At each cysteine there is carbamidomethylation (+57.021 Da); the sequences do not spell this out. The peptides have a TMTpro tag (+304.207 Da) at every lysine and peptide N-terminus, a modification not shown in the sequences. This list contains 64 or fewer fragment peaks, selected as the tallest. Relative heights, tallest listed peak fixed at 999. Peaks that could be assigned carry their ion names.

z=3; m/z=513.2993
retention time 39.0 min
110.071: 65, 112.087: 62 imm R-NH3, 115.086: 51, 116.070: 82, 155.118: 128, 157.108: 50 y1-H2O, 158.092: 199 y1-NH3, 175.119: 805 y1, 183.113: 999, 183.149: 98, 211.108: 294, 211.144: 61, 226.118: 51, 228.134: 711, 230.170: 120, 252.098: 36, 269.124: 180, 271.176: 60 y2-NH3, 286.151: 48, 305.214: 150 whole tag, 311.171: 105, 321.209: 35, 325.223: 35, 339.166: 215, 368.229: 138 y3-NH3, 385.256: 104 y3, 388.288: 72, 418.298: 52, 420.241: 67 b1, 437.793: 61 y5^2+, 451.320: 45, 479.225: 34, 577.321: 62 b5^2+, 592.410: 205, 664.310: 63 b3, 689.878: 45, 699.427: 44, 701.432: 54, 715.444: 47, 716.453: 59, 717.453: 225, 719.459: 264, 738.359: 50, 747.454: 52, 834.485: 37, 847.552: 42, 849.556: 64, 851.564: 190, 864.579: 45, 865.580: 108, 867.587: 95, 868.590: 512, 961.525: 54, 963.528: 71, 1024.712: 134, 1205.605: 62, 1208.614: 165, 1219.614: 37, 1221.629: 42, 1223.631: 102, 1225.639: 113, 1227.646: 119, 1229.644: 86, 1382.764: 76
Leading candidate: DEDGKPIR
Reliability: 95%
PTMs: only the fixed ones
Elemental formula: C54[13C]14H114N14[15N]4O21
Monoisotopic mass: 1536.8757 Da
Matched intensity: 21%
From protein: Inverted formin-2 (Inf2, Q0GNC1)
Location: 987-994
Measured neutral mass: 1536.876 Da
Order not shown by the fragments: E2-D3, G4-K5, P6-I7

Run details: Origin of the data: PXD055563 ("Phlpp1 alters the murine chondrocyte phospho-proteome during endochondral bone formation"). organism=Mus musculus. The sample: material: chondrocytes; extract: total protein (unenriched); fraction: 07. Digestion was done with trypsin. Run on Orbitrap Fusion Lumos.